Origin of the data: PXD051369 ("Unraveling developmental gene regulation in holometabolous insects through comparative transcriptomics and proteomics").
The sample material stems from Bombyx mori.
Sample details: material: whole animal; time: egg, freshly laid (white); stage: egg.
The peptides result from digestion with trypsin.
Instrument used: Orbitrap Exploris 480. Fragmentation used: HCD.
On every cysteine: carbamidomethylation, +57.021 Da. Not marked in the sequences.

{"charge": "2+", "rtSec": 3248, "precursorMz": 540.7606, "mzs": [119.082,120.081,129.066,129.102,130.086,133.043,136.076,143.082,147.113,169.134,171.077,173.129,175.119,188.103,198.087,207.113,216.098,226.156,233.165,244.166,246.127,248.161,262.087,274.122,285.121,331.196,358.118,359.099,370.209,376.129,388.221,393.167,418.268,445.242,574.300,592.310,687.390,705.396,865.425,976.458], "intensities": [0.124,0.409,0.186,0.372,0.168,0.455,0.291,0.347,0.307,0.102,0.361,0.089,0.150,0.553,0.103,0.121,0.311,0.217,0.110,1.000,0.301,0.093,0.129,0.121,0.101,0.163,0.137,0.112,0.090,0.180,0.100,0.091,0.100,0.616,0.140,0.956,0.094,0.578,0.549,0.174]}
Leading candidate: NTCLFGGSPK (confidence 99%)
Monoisotopic mass: 1079.5070 Da; Precursor mass error: -0.3 ppm; Intensity explained: 77%; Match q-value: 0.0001; Measured neutral mass: 1079.507 Da
Peak identities: 147.113 y1+, 244.166 y2+, 331.196 y3+, 388.221 y4+, 445.242 y5+, 592.310 y6+, 705.396 y7+, 865.425 y8+, 216.098 b2+, 376.129 b3+, 129.102 y1-H2O+, 130.086 y1-NH3+, 226.156 y2-H2O+, 370.209 y4-H2O+, 574.300 y6-H2O+, 687.390 y7-H2O+, 198.087 b2-H2O+, 358.118 b3-H2O+, 359.099 b3-NH3+, 188.103 a2+, 246.127 int. CL-CO, 262.087 int. TC, 274.122 int. CL, 120.081 imm. F, 133.043 imm. C(cam)